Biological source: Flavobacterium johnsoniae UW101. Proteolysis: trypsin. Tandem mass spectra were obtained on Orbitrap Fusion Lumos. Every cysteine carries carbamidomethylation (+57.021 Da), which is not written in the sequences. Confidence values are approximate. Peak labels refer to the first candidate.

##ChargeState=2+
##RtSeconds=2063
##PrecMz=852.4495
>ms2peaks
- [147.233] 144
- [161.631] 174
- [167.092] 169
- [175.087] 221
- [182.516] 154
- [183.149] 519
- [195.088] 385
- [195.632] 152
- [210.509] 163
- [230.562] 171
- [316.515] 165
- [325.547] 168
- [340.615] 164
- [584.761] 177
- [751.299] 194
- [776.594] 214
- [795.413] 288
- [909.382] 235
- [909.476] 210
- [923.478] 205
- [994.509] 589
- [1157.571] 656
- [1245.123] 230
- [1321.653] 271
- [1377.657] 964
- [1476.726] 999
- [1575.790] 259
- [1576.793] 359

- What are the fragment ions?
  795.413 [y_6] | 923.478 [y_7] | 994.509 [y_8] | 1157.571 [y_9] | 1377.657 [y_11] | 1476.726 [y_12] | 1575.790 [y_13] | 909.476 [b_8] | 1576.793 [y_13+i]

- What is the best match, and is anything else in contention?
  {"KVVGYYAQWSIYAR": 0.99}